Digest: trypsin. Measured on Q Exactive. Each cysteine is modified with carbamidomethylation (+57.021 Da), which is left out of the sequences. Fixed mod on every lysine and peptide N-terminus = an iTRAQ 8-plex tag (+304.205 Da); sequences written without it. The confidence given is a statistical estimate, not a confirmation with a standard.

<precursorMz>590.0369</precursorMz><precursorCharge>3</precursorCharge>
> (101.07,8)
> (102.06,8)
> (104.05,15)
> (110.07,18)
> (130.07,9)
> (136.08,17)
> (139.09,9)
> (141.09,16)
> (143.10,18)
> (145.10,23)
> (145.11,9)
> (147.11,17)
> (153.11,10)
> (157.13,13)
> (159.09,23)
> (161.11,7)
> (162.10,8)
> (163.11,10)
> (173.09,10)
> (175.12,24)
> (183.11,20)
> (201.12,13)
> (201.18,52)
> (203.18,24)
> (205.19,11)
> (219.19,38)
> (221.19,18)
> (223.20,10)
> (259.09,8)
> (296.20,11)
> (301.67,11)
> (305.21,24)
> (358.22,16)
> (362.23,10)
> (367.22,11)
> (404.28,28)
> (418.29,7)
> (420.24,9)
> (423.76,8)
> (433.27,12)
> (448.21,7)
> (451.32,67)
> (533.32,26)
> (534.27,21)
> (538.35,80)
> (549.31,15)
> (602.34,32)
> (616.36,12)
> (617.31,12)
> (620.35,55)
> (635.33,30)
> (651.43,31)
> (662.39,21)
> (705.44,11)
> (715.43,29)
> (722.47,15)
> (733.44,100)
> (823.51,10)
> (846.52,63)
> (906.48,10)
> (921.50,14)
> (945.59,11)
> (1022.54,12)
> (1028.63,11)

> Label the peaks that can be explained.
b4 733.44
y2 538.35
y1 451.32
b5 846.52
b3 620.35
b3-H2O 602.34
y3 651.43
b4-H2O 715.43
b1 404.28
b2 533.32
whole tag 305.21
int. SL-H2O 183.11
y4 722.47
int. SL 201.12
y4-NH3 705.44
b7-H2O 1028.63
b6 945.59
y5 823.51
int. TA 173.09
imm. E 102.06

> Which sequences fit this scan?
VESLLVTAISK
Match confidence: 99%

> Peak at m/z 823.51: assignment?
That's y5 at m/z 823.51, in other words the last 5 residues (TAISK), charge 1+.

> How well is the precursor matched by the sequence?
Calculation gives m/z 590.0395, hence an error of -4.4 ppm.